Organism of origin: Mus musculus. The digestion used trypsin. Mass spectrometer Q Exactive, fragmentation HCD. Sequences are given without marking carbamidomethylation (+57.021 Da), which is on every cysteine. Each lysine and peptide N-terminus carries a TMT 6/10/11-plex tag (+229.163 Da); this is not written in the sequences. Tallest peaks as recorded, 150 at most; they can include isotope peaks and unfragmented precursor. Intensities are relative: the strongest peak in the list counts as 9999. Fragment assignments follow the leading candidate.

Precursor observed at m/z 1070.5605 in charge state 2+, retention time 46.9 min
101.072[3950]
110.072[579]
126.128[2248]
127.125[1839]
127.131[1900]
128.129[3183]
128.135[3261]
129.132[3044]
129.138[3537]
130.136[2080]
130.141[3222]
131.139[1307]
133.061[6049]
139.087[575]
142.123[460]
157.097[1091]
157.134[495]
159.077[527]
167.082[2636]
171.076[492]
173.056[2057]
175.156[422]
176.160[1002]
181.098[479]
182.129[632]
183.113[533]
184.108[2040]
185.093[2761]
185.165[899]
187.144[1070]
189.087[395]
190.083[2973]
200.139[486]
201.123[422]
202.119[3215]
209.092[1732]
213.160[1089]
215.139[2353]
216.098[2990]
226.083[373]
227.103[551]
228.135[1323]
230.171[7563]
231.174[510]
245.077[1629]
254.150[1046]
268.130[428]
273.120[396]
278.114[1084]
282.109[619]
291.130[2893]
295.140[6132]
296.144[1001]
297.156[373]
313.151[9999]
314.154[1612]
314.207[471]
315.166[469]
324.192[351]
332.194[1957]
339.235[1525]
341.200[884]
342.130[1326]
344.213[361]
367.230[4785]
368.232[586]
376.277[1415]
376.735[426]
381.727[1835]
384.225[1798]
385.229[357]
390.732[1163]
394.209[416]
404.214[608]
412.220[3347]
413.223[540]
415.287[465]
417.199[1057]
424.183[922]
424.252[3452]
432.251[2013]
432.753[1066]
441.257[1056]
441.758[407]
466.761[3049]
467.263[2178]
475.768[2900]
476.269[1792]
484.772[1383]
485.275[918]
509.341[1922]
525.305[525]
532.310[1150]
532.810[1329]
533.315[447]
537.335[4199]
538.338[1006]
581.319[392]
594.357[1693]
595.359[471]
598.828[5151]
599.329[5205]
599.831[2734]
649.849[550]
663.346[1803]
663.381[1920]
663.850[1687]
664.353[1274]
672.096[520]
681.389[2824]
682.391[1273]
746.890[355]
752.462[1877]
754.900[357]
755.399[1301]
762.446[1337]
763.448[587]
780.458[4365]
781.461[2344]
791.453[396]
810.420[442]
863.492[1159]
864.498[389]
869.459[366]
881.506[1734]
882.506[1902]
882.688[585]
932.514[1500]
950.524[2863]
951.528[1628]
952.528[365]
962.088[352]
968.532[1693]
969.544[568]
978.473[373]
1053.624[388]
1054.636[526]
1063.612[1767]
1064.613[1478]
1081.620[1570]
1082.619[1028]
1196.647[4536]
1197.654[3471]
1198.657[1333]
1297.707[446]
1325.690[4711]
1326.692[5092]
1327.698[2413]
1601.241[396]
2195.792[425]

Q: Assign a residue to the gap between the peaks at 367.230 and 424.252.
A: The separation is 57.022, consistent with glycine (G) at residue mass 57.021.

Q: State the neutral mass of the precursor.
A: (m/z − 1.00728) × 2 = 2139.106 Da.

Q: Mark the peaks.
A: y1 +N 133.061, y2 +G 190.083, y3 +T 291.130, y4 +I 404.214, b1 +H 367.230, b2 +G 424.252, b3 +I 537.335, b4 +G 594.357, b5 +S 681.389, b6 +V 780.458, b7 +T 881.506, b8 +S 968.532, b9 +I 1081.620, b10 +D 1196.647, b10²⁺ 598.828, b11 +E 1325.690, b11²⁺ 663.346, b13²⁺ +PS 755.399, y2-NH3 173.056, y3-H2O 273.120, b5-H2O 663.381, b6-H2O 762.446, b7-H2O 863.492, b8-H2O 950.524, b9-H2O 1063.612, b9-H2O²⁺ 532.310, b14-H2O²⁺ 810.420, a1 339.235, a3 509.341, a6 752.462, a9 1053.624, GIG internal 228.135, PSQ-H2O internal 295.140, SQV-H2O internal 297.156, PSQ internal 313.151, VIT internal 314.207, SQV internal 315.166, DEP internal 342.130, PSQV internal 412.220, TSID internal 417.199, PSQVI internal 525.305, Q immonium 101.072, H immonium 110.072, intact tag 230.171, reporter 126.128, reporter 127.125, reporter 127.131, reporter 128.129, reporter 128.135, reporter 129.132, reporter 129.138, reporter 130.136, reporter 130.141, reporter 131.139, intact tag isotope 231.174, PSQ-H2O internal isotope 296.144, PSQ internal isotope 314.154, b1 isotope 368.232, PSQV internal isotope 413.223, b9-H2O²⁺ isotope 532.810, b9-H2O²⁺ 2nd isotope 533.315, b3 isotope 538.338, b4 isotope 595.359, b10²⁺ isotope 599.329, b10²⁺ 2nd isotope 599.831, b11²⁺ isotope 663.850, b11²⁺ 2nd isotope 664.353, b5 isotope 682.391, b6-H2O isotope 763.448, b6 isotope 781.461, b7-H2O isotope 864.498, b7 isotope 882.506, b8-H2O isotope 951.528, b8-H2O 2nd isotope 952.528, b8 isotope 969.544, b9-H2O isotope 1064.613, b9 isotope 1082.619, b10 isotope 1197.654, b10 2nd isotope 1198.657, b11 isotope 1326.692, b11 2nd isotope 1327.698

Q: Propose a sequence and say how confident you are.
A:
  HGIGSVTSIDEPSQVITGN | 99%

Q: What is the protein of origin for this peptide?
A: Protein phosphatase 1 regulatory subunit 3A (Ppp1r3a, Q99MR9), residues 814 to 832.

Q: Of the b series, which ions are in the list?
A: b1, b2, b3, b4, b5, b6, b7, b8, b9, b10, b11 and b13.